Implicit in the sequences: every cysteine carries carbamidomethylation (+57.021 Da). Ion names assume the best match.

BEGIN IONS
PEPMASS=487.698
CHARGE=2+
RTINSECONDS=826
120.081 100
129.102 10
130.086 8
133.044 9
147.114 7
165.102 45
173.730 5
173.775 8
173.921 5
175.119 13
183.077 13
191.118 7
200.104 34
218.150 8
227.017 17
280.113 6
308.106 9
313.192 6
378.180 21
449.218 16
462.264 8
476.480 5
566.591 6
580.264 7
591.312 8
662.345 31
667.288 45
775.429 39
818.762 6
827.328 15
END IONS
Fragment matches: y1 = 147.114; y2 = 218.150; y3 = 378.180; y4 = 449.218; y5 = 580.264; y6 = 667.288; y7 = 827.328; b2 = 308.106; y1-H2O = 129.102; y1-NH3 = 130.086; a2 = 280.113; immonium F = 120.081; immonium C(cam) = 133.044
Call: FCSMACAK 99%
PTMs: only the fixed ones | Molecular formula: C39H63N11O12S3 | Intensity explained: 50% | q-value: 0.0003 | Organism: Homo sapiens | Order not fixed by the main ion series: none

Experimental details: Species of origin: Homo sapiens. Digestion enzyme: trypsin. The fragmentation method was HCD, and the measurements were made on Orbitrap Exploris 480.